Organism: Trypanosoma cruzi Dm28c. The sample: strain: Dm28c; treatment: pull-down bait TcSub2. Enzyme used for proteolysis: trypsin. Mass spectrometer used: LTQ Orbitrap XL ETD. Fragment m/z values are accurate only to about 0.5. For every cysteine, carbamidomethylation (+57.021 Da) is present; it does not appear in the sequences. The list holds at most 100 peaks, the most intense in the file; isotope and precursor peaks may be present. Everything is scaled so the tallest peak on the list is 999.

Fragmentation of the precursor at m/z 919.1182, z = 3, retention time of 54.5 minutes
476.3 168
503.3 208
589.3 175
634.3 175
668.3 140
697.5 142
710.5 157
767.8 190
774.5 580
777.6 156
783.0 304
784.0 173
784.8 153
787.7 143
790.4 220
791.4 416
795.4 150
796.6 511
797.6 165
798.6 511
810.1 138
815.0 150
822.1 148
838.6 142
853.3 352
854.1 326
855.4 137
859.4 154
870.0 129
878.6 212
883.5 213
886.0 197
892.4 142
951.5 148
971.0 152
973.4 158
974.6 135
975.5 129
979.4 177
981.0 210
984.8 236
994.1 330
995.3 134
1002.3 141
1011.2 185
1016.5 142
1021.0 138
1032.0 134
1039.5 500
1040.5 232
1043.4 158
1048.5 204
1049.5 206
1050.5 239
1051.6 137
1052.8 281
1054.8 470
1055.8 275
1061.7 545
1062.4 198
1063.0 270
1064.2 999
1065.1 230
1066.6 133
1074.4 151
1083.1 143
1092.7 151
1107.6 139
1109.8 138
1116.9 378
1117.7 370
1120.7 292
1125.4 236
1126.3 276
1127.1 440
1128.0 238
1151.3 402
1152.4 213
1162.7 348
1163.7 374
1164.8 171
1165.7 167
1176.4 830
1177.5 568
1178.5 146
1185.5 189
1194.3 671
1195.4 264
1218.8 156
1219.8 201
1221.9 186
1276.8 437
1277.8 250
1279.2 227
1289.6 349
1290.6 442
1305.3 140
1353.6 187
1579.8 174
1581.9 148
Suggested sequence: VVGLHQTTDVSSEIIHDEYEAIDGK (prob. 99%)
Modified residues: none
Chemical formula: C119H187N31O44
Calculated mass: 2754.3348 Da
Precursor error: -0.7 ppm
Share of listed intensity explained: 36%
Bond coverage: 18 of 24
Observed mass: 2754.333 Da
Residues whose order the peaks leave open: G3-L4, T8-D9, S12-E13, D17-E18, I22-D23
Fragment ions: b9^2 at 476.3; y5 at 503.3; b6 at 634.3; b15^2 at 790.4; y7 at 795.4; y21^3 at 796.6; y14^2 at 810.1; y15^2 or y23^3 at 853.3; b9 at 951.5; b18^2 at 981.0; y18^2 at 1011.2; y9 at 1039.5; y9 iso1 at 1040.5; b10 at 1050.5; b10 iso1 at 1051.6; y19^2 at 1061.7; b19^2 at 1062.4; y20^2 at 1125.4; b20^2 at 1127.1; b21^2 at 1162.7; y10 at 1176.4; y10 iso1 at 1177.5; y21^2 at 1194.3; b23^2 at 1276.8; y23^2 at 1279.2; y11 at 1289.6; b24^2 at 1305.3; b13 at 1353.6; b15 at 1579.8